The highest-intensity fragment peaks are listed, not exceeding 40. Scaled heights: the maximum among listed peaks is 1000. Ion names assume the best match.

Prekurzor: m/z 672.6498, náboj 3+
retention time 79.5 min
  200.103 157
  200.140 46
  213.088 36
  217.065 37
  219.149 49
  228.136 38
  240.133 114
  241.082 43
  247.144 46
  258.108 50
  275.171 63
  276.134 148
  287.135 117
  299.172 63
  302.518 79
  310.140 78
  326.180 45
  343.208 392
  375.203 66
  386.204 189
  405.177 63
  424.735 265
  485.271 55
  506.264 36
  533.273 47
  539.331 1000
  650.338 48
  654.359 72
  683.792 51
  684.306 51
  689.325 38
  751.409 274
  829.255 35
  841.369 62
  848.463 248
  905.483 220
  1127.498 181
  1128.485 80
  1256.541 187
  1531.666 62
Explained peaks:
y3 +PAR	343.208
y5 +PV	539.331
y6 +D	654.359
y7 +P	751.409
y8 +P	848.463
y8(2+)	424.735
y9 +G	905.483
y10 +C[Cysteinyl]	1127.498
y11 +E	1256.541
y13 +FQ	1531.666
b4	386.204
b5 +V	485.271
y3-17	326.180
y12-18(2+)	683.792
b3-18	240.133
int AQ	200.103
int QV-28	200.140
int PD	213.088
int VF-28	219.149
int QV	228.136
int VF	247.144
int QE	258.108
int FQ	276.134
int SAQ	287.135
int AQV	299.172
int PPD	310.140
int QVF	375.203
int FQE	405.177
int PPDPV	506.264
Possible peptides:
  VSAQVFQEC[Cysteinyl]GPPDPVPAR (0.90)
Formula: C86H134N24O28S2
Precursor mass error: +1.7 ppm
Explained intensity: 88%
Backbone bonds with an ion: 10 of 17
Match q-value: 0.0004
Protein: Glypican-2 (GPC2, Q8N158)
Position in protein: 338-355
Neutral mass: 2014.928 Da

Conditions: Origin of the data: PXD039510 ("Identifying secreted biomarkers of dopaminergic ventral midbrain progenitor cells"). The sample was obtained from Homo sapiens. Sample details: method: label-free LC-MS/MS, Q Exactive HF-X. For digestion, trypsin was used. These are HCD spectra.